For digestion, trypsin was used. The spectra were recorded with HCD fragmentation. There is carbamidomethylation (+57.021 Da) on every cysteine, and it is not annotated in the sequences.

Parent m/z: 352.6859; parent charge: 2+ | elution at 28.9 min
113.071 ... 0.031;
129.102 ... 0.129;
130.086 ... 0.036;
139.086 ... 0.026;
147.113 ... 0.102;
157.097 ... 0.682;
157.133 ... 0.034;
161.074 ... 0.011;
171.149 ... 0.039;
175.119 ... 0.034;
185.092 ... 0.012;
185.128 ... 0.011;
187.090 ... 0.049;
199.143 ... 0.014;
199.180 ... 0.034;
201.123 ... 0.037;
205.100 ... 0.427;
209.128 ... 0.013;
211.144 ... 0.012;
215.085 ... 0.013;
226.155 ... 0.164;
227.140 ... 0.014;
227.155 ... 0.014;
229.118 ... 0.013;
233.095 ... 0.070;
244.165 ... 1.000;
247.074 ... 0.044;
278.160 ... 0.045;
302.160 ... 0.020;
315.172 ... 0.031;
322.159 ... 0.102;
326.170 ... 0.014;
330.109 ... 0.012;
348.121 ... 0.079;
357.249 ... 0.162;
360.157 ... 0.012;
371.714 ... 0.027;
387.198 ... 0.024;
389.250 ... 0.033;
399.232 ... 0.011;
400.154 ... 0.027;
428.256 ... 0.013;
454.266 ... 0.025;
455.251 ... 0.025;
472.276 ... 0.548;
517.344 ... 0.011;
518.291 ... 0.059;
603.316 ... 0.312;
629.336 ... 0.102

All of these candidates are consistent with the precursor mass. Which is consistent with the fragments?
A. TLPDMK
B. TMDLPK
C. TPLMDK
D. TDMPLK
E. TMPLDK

TMDLPK, labeled B. Tally of matched b and y ions: 3 for A, 8 for B, 3 for C, 5 for D and 5 for E.

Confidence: 99%
Annotation: y1-H2O = 129.102, y1-NH3 = 130.086, y1 = 147.113, DL-CO internal = 201.123, a2 = 205.100, LP internal = 211.144, b2-H2O = 215.085, y2-H2O = 226.155, y2-NH3 = 227.140, DL internal = 229.118, b2 = 233.095, y2 = 244.165, MD internal = 247.074, y5++ = 302.160, DLP internal = 326.170, b3-H2O = 330.109, b3 = 348.121, y3 = 357.249, MDL internal = 360.157, y4-H2O = 454.266, y4-NH3 = 455.251, y4 = 472.276, y5 = 603.316